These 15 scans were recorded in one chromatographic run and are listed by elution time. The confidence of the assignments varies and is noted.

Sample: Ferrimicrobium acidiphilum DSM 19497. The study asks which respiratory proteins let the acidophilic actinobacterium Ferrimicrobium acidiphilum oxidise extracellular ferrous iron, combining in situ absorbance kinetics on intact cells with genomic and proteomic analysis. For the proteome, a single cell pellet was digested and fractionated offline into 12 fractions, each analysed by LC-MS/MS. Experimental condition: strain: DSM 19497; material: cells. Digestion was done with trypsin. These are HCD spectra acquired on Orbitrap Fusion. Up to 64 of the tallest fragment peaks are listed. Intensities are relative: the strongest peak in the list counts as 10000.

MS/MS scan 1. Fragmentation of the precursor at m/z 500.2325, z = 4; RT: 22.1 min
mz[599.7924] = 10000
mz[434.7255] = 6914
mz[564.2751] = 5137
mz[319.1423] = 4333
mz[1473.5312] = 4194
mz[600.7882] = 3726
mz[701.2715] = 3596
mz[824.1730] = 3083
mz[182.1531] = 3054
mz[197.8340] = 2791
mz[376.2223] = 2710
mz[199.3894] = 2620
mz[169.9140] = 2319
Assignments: y8²⁺ = 434.7255, y11²⁺ = 564.2751, y12²⁺ = 599.7924, b6 = 701.2715
Leading candidate: FHGPM(ox)DVAMGAPGGDPNRR
P(correct): 60%
Competing matches: something unlisted (40%)

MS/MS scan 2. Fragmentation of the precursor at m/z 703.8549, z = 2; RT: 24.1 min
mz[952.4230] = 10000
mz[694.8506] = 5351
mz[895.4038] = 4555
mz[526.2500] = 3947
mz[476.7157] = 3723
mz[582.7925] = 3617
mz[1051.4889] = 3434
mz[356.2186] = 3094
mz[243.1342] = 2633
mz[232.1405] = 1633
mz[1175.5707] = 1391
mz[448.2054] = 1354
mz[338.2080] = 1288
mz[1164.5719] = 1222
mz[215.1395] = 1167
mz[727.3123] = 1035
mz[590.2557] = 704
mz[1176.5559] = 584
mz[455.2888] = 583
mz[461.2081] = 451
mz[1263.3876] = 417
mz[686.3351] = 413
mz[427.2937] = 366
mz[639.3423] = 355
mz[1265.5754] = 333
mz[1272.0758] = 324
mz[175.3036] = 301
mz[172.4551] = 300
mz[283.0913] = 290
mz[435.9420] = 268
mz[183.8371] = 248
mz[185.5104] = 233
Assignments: a2 = 215.1395, y2 = 232.1405, b2 = 243.1342, b3-H2O = 338.2080, b3 = 356.2186, a4 = 427.2937, y8²⁺ = 448.2054, b4 = 455.2888, y4 = 461.2081, y9²⁺ = 476.7157, y10²⁺ = 526.2500, y11²⁺ = 582.7925, y5 = 590.2557, parent-H2O²⁺ = 694.8506, y6 = 727.3123, y8 = 895.4038, y9 = 952.4230, y10 = 1051.4889, y11 = 1164.5719, b11 = 1175.5707
Leading candidate: EILVGPAHENDGR
P(correct): 99%

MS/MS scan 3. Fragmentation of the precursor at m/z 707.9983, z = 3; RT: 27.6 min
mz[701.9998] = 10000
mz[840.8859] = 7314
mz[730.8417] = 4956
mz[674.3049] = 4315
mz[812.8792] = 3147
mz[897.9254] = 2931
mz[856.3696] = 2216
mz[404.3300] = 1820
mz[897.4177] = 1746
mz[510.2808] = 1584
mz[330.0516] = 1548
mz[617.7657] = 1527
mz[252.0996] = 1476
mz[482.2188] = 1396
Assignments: b5-NH3 = 482.2188, y12²⁺ = 674.3049, parent-H2O³⁺ = 701.9998, y13²⁺ = 730.8417, y15²⁺ = 840.8859, b16-H2O²⁺ = 856.3696, y16²⁺ = 897.4177, y16²⁺+i = 897.9254
Leading candidate: QAELGYLYC(cam)GDHGAGHFVK
P(correct): 60%
Competing matches: something unlisted (40%)

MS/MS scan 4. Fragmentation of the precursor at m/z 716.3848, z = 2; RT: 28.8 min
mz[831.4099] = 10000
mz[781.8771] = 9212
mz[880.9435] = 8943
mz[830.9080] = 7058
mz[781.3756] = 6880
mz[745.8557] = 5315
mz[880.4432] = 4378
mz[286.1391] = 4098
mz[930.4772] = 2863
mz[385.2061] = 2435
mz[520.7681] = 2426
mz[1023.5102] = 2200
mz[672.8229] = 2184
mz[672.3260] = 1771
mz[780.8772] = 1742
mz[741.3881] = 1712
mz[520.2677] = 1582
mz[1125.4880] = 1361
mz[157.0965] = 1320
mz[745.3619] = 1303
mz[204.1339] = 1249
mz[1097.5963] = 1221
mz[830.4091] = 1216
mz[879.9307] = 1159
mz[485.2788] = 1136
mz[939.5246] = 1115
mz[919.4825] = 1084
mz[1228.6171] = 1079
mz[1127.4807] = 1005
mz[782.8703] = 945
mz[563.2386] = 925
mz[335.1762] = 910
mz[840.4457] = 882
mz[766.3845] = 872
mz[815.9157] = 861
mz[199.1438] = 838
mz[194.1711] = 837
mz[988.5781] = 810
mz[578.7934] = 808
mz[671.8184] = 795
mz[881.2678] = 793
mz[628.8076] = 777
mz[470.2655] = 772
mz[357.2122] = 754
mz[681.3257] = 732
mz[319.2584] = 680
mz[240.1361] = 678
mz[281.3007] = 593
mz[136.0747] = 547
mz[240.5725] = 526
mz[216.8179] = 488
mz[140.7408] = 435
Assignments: y2 = 204.1339, y3 = 335.1762, b9²⁺ = 470.2655, b7 = 741.3881, b8 = 840.4457, b9 = 939.5246, y10 = 988.5781, b11 = 1097.5963, b12 = 1228.6171
Leading candidate: RGDDVVVVVSAMGK
P(correct): 90%

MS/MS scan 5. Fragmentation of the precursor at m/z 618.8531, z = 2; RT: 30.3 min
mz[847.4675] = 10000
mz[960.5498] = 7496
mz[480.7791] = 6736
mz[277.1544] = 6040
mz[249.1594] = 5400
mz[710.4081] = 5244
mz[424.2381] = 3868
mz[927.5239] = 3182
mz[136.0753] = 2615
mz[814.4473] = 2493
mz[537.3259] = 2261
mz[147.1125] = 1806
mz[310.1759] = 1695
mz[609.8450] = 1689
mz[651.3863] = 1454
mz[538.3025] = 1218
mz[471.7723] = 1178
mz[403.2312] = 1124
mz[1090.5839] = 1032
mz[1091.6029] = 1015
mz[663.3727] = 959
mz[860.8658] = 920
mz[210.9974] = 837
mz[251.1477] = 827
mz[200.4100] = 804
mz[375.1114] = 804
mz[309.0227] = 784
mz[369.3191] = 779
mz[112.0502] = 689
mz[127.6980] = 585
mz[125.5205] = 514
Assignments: imm. Y = 136.0753, y1 = 147.1125, a2 = 249.1594, int(IH) = 251.1477, b2 = 277.1544, y2 = 310.1759, y7²⁺ = 424.2381, y8-H2O²⁺ = 471.7723, y8²⁺ = 480.7791, y9²⁺ = 537.3259, parent-H2O²⁺ = 609.8450, y6 = 710.4081, b7 = 814.4473, y7 = 847.4675, b8 = 927.5239, y8 = 960.5498, b9 = 1090.5839
Leading candidate: YIIHSSLLYK
P(correct): 99%

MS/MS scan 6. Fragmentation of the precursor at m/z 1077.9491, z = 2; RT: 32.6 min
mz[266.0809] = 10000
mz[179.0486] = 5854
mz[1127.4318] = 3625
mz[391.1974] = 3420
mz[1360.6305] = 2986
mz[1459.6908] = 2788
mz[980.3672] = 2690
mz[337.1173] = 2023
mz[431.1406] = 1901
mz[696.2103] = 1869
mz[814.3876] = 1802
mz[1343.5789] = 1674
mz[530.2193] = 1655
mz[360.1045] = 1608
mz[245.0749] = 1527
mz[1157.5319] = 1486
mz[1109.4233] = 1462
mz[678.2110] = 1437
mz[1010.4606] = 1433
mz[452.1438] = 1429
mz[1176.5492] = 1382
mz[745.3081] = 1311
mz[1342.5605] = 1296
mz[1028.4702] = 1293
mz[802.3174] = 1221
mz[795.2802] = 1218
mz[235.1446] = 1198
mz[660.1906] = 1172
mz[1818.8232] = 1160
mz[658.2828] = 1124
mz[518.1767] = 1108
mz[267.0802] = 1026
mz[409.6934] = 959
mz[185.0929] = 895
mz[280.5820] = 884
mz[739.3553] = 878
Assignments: y1 = 179.0486, a2 = 235.1446, int(DE) = 245.0749, y2 = 266.0809, y3 = 337.1173, int(DED) = 360.1045, b3 = 391.1974, int(DEDA) = 431.1406, y4 = 452.1438, y6-H2O = 678.2110, y6 = 696.2103, y7 = 795.2802, y10 = 980.3672, b9-H2O = 1010.4606, b9 = 1028.4702, y11-H2O = 1109.4233, y11 = 1127.4318, b10-H2O = 1157.5319, b13-NH3 = 1343.5789, b13 = 1360.6305, b14 = 1459.6908
Leading candidate: YVQYGTTSQFGGAVDEDASC(cam)
P(correct): 90%

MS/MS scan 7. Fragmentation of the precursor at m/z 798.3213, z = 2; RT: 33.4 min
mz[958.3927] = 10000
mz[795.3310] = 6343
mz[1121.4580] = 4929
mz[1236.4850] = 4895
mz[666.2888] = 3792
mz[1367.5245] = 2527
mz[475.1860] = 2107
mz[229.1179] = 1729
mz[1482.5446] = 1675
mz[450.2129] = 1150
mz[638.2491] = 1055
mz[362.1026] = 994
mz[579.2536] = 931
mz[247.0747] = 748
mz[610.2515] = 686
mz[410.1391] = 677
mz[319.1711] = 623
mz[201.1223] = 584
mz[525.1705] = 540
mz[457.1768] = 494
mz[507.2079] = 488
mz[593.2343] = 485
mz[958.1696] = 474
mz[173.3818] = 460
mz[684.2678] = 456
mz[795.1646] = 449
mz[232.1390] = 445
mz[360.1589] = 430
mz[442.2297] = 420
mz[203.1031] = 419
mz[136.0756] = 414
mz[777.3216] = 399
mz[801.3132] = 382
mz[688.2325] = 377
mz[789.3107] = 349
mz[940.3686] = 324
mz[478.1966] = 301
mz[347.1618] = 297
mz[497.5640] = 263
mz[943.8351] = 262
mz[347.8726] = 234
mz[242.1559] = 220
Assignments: imm. Y = 136.0756, a2 = 201.1223, b2 = 229.1179, y2 = 232.1390, int(DM) = 247.0747, y3 = 319.1711, b3 = 360.1589, int(DMD) = 362.1026, int(MDY) = 410.1391, y4 = 450.2129, b4-H2O = 457.1768, b4 = 475.1860, y5 = 579.2536, a5 = 610.2515, b5 = 638.2491, y6 = 666.2888, y11²⁺ = 684.2678, y7-H2O = 777.3216, parent-H2O²⁺ = 789.3107, y7 = 795.3310, b6 = 801.3132, y8 = 958.3927, y9 = 1121.4580, y10 = 1236.4850, y11 = 1367.5245, y12 = 1482.5446
Leading candidate: LDMDYYESEMSGR
P(correct): 99%

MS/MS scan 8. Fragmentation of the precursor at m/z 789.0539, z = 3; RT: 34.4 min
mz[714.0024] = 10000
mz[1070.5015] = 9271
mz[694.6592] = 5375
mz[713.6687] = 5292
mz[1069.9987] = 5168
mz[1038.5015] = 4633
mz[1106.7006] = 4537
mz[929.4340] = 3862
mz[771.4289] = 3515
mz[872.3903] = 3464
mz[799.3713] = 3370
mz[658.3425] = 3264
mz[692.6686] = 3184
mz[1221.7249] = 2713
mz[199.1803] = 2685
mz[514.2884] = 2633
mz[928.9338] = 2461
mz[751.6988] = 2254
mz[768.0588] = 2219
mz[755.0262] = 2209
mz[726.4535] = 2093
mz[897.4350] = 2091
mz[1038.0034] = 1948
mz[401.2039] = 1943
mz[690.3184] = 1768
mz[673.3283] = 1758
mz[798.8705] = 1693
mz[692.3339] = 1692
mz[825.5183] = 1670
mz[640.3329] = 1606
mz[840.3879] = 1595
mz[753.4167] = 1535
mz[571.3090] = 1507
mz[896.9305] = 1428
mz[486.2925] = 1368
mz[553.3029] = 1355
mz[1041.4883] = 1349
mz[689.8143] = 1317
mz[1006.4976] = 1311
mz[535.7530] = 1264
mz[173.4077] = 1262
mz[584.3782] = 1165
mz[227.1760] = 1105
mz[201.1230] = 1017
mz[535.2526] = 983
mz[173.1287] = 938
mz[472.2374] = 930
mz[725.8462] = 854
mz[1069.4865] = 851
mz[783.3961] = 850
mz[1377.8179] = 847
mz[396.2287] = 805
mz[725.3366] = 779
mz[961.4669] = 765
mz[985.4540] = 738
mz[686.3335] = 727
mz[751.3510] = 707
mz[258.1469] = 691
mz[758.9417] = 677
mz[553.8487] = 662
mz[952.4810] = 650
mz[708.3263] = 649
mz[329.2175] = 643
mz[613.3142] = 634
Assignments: a2 = 199.1803, b2 = 227.1760, int(LGPQ) = 396.2287, y9²⁺ = 535.7530, y13²⁺ = 689.8143, y13²⁺+i = 690.3184, y19³⁺ = 694.6592, y20³⁺ = 713.6687, y20³⁺+i = 714.0024, y14²⁺ = 725.3366, y15²⁺ = 798.8705, y17-CH4SO²⁺ = 896.9305, y17-CH4SO²⁺+i = 897.4350, y17²⁺ = 928.9338, y17²⁺+i = 929.4340, y9-CH4SO = 1006.4976, y20-CH4SO²⁺ = 1038.0034, y20-CH4SO²⁺+i = 1038.5015, y19²⁺ = 1041.4883, y20²⁺ = 1069.9987, y9 = 1070.5015
Leading candidate: LLGPQLM(ox)FAGGGHPTTAWYGM(ox)K
P(correct): 90%
Probable second peptide in the scan: TVGVDPALVAAPQVIK, 2+, precursor 789.47. Ions: b2 = 201.1230, b3 = 258.1469, y5 = 584.3782, b7 = 640.3329, y7 = 726.4535, b8 = 753.4167, y8 = 825.5183, y11 = 1106.7006, y12 = 1221.7249, y14 = 1377.8179

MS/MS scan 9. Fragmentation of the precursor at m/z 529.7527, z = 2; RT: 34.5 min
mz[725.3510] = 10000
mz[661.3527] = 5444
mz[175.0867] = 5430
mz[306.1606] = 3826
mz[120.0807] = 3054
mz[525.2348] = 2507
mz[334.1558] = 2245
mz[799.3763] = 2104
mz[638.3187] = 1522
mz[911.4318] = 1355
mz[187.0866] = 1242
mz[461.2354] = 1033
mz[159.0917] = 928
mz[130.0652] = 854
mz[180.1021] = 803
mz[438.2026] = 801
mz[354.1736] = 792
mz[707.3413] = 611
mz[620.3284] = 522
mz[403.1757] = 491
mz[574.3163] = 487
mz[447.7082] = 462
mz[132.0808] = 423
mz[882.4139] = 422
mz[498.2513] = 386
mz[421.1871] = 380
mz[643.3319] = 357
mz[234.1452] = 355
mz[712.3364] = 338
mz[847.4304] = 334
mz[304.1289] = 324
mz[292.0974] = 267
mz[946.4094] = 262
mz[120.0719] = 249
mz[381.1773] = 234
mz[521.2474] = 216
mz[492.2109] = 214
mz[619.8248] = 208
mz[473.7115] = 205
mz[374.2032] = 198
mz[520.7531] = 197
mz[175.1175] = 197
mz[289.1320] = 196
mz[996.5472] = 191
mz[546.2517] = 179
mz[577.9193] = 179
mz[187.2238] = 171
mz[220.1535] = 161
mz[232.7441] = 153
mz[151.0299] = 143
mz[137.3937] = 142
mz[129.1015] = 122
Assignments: imm. F = 120.0807, y1-H2O = 129.1015, imm. W = 159.0917, y2 = 234.1452, int(SGM(ox)) = 292.0974, a2 = 306.1606, b2 = 334.1558, y7-H2O²⁺ = 354.1736, y4-CH4SO = 374.2032, y3 = 381.1773, b3-H2O = 403.1757, b3 = 421.1871, y4 = 438.2026, y8-NH3²⁺ = 447.7082, y5-CH4SO = 461.2354, parent-H2O²⁺ = 520.7531, y5 = 525.2348, y6-CH4SO = 574.3163, y6 = 638.3187, y7-CH4SO = 661.3527, y7-H2O = 707.3413, y7 = 725.3510, y8-CH4SO = 847.4304, y8 = 911.4318
Leading candidate: FWSLSGM(ox)SK
P(correct): 99%

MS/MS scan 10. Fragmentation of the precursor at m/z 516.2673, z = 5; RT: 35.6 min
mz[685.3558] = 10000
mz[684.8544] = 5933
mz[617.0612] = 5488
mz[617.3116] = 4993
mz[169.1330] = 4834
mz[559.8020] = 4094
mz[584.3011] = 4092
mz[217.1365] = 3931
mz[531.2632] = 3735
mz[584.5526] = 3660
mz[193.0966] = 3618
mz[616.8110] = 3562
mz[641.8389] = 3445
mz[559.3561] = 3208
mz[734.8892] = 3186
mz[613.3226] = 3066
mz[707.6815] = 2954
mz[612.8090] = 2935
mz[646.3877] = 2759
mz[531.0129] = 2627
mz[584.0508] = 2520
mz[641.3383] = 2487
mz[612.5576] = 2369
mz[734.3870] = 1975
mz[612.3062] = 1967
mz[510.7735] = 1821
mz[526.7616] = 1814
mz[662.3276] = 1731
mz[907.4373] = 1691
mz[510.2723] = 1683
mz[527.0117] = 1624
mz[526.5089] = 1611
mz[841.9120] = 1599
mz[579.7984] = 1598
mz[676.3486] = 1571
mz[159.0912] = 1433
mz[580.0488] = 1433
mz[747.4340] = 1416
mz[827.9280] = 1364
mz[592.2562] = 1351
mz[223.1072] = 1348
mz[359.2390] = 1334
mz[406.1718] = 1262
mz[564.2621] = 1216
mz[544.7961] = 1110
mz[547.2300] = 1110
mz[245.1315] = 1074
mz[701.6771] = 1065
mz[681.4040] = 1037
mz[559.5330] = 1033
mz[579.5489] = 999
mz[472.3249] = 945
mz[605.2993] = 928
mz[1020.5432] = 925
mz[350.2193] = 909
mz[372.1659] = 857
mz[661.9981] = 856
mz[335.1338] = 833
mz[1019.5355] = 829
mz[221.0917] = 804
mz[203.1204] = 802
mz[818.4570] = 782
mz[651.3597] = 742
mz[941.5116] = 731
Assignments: a2 = 217.1365, b2 = 245.1315, int(VIH) = 350.2193, y3 = 359.2390, y4 = 472.3249, y10²⁺ = 544.7961, y5 = 559.3561, y16³⁺ = 605.2993, y11²⁺ = 613.3226, y6 = 646.3877, b6 = 651.3597, y18³⁺ = 661.9981, y18³⁺+i = 662.3276, y19³⁺ = 707.6815, y7 = 747.4340, y15²⁺ = 841.9120, y16²⁺ = 907.4373, y9 = 941.5116
Leading candidate: LMVIHGLMDENVHFGHTSSLIAR
P(correct): 99%
Probable second peptide in the scan: GYNAWVSYVNSHGGLLGHK, 4+, precursor 515.51. Ions: b2 = 221.0917, b3 = 335.1338, b4 = 406.1718, y7 = 681.4040, y8 = 818.4570, y10 = 1019.5355

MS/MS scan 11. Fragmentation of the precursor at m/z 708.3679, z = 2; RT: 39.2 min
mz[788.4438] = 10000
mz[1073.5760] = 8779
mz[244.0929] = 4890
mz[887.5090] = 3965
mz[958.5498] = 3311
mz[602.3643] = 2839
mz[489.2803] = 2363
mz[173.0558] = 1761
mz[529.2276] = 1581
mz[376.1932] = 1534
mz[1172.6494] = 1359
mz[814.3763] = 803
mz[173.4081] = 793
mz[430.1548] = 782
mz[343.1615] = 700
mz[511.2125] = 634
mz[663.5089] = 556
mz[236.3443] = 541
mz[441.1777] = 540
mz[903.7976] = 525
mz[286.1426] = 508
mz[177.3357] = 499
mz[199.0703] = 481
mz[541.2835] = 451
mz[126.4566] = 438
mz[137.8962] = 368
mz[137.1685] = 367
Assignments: b2 = 173.0558, b3 = 244.0929, int(AVD) = 286.1426, b4 = 343.1615, y3 = 376.1932, y4 = 489.2803, b6-H2O = 511.2125, b6 = 529.2276, y5 = 602.3643, y6 = 788.4438, b8 = 814.3763, y7 = 887.5090, y8 = 958.5498, y9 = 1073.5760, y10 = 1172.6494
Leading candidate: DGAVDAVWLLNSR
P(correct): 99%

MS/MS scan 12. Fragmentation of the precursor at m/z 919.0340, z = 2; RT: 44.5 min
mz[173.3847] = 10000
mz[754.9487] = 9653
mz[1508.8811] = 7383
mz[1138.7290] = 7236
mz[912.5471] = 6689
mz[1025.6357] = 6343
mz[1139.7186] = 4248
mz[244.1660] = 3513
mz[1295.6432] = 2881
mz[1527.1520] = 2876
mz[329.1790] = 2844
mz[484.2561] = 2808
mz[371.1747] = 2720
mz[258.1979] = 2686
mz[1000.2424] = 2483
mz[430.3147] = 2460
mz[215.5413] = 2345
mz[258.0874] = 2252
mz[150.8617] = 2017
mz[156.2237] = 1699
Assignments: y2 = 244.1660, b4 = 329.1790, int(PC(cam)I) = 371.1747, int(PC(cam)IL) = 484.2561, y13²⁺ = 754.9487, y8 = 912.5471, y9 = 1025.6357, y10 = 1138.7290, y13 = 1508.8811
Leading candidate: IGGTPC(cam)ILINLIVTQPK
P(correct): 90%

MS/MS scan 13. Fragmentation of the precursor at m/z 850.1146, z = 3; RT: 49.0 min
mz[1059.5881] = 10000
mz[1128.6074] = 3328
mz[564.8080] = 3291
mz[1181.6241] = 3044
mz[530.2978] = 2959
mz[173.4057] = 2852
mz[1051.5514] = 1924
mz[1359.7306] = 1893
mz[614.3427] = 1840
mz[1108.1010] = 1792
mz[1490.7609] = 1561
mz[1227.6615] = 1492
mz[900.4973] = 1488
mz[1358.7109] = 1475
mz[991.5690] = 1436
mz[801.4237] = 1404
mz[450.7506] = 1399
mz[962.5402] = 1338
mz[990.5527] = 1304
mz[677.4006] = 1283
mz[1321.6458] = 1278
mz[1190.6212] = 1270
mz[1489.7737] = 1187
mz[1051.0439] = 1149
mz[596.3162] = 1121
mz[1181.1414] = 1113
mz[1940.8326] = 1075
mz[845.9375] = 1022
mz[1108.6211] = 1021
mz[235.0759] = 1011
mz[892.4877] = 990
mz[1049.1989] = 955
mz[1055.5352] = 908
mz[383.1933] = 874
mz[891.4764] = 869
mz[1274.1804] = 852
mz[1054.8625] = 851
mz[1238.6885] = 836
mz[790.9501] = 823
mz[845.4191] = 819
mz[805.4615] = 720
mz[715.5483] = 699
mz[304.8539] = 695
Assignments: int(PGLD) = 383.1933, b8²⁺ = 450.7506, y10²⁺ = 530.2978, b10²⁺ = 564.8080, b11²⁺ = 614.3427, y6 = 677.4006, b7 = 801.4237, b8 = 900.4973, y9 = 962.5402, y10 = 1059.5881, b10 = 1128.6074, y11 = 1190.6212, b11 = 1227.6615, y12 = 1321.6458, b12 = 1358.7109, b13 = 1489.7737
Leading candidate: TFRPDAIVLDVMMPGLDGFQVVK
P(correct): 90%

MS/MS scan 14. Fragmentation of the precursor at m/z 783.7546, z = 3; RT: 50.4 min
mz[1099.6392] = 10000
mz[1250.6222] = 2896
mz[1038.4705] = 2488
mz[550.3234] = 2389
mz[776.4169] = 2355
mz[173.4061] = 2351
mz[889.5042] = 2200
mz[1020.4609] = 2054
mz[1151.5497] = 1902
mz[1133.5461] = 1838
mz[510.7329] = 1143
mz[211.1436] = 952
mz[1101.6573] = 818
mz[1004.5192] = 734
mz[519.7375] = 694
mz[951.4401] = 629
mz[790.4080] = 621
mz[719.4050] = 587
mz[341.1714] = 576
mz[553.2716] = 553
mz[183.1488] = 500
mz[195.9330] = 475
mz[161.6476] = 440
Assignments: int(PL-CO) = 183.1488, int(PL) = 211.1436, b9-H2O²⁺ = 510.7329, b9²⁺ = 519.7375, y11²⁺ = 550.3234, y8 = 776.4169, y9 = 889.5042, b8 = 951.4401, b9-H2O = 1020.4609, b9 = 1038.4705, y11 = 1099.6392, b10-H2O = 1133.5461, b10 = 1151.5497, b11 = 1250.6222
Leading candidate: ELHGFYFGSLVPLIGGLISSDK
P(correct): 90%

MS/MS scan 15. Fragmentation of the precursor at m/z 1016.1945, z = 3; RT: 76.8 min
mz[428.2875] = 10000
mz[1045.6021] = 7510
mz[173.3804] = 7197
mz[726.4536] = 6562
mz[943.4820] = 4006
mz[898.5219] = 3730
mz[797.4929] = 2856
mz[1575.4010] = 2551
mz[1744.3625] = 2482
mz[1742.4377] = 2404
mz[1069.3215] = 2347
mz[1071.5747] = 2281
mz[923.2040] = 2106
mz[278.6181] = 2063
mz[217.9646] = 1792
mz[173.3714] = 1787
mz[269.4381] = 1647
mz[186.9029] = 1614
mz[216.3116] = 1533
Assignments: y4 = 428.2875, y7 = 726.4536, y8 = 797.4929, y9 = 898.5219, b8 = 943.4820, y10 = 1045.6021
Leading candidate: DIPDFLEISLEMLGEAEVFTAGQIPLAK
P(correct): 60%
Competing matches: something unlisted (40%)